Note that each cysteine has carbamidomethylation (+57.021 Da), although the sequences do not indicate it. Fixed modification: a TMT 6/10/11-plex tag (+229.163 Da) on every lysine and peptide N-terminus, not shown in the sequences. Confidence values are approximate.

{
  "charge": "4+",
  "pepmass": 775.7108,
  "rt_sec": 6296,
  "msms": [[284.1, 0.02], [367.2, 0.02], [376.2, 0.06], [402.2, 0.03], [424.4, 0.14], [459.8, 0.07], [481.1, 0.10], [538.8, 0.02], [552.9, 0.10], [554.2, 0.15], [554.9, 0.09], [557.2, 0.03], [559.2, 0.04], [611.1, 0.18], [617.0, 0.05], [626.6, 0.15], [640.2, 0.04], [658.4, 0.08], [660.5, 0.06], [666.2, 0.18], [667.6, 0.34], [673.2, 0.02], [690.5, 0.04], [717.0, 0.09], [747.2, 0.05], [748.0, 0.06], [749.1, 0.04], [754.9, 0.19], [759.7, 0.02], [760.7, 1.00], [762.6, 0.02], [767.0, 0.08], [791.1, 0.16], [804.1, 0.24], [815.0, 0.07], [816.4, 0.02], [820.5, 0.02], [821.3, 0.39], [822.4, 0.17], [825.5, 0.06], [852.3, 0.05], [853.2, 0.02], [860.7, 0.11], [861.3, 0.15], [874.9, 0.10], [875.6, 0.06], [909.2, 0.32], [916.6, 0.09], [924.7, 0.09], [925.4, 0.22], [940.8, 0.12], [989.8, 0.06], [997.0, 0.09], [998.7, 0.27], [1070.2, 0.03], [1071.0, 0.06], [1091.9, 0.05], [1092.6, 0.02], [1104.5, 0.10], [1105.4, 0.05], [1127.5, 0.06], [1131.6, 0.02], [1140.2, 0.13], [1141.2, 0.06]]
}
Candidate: TIITYPWFQNSSVILFLNKK
Confidence: very high, 99%
Mods: only the fixed ones
Elemental formula: C141[13C]12H238N29[15N]3O35
Monoisotopic mass: 3098.8141 Da
Precursor error: -0.0 ppm
Share of listed intensity explained: 63%
Bonds covered: 17 of 19
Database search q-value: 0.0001
Neutral mass: 3098.814 Da
Order not shown by the fragments: T1-I3
Fragment ions: 376.2 [y1 +K], 367.2 [y2^2 +K], 424.4 [y3^2 +N], 481.1 [y4^2 +L], 667.6 [y7^2 +ILF], 717.0 [y8^2 +V], 804.1 [y10^2 +SS], 861.3 [y11^2 +N], 925.4 [y12^2 +Q], 998.7 [y13^2 +F], 666.2 [y13^3], 1091.9 [y14^2 +W], 1140.2 [y15^2 +P], 557.2 [b3 +TII], 658.4 [b4 +T], 821.3 [b5 +Y], 1104.5 [b7 +PW], 552.9 [b7^2], 791.1 [b11^2], 940.8 [b14^2 +SVI], 997.0 [b15^2 +L], 825.5 [b12-H2O^2], 874.9 [b13-H2O^2], 760.7 [y15^3 or y9^2], 822.4 [b5+i], 1105.4 [b7+i]

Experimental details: Species: Mus musculus. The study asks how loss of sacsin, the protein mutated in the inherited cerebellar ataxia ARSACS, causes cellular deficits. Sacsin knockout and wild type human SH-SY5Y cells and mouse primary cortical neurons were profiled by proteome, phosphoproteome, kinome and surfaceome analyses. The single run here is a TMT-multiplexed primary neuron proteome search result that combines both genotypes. For digestion, trypsin was used. Acquired with CID fragmentation. Fragment tolerance: 0.5 m/z.